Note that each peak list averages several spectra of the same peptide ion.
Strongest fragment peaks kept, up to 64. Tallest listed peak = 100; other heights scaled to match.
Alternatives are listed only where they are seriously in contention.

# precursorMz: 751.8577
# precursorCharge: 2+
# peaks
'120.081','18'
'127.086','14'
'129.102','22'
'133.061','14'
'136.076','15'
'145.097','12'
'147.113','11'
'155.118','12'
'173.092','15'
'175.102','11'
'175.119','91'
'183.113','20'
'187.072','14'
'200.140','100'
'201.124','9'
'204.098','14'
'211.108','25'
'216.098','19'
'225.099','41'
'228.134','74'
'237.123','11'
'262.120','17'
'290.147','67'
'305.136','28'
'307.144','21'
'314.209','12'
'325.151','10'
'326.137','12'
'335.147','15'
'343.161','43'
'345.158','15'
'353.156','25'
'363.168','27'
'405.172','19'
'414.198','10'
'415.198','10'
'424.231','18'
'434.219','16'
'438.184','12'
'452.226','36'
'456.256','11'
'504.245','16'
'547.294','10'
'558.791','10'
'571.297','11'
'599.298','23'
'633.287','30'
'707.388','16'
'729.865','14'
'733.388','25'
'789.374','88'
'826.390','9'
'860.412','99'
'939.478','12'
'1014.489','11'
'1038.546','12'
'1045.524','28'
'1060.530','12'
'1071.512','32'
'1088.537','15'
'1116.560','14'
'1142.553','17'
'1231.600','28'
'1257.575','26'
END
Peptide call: NLD[Carboxy]AGKAGVEVDDR - very strong
PTMs: carboxylation on D3 | Elemental formula: C60H99N19O26 | Intensity explained: 44% | Bonds covered: 10 of 13 | Taxon: Escherichia coli | Order not fixed by the main ion series: N1-L2, G5-K6, G8-V9
Interpreted peaks: y1 (175.119) | a2 (200.140) | b2-NH3 (211.108) | b2 (228.134) | y2 (290.147) | y3 (405.172) | y4 (504.245) | y11^2 (558.791) | y5 (633.287) | y7 (789.374) | y8 (860.412) | y10 (1045.524) | y11 (1116.560) | y12-H2O (1257.575)

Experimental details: Species: Escherichia coli. Precursor fragmentation: HCD.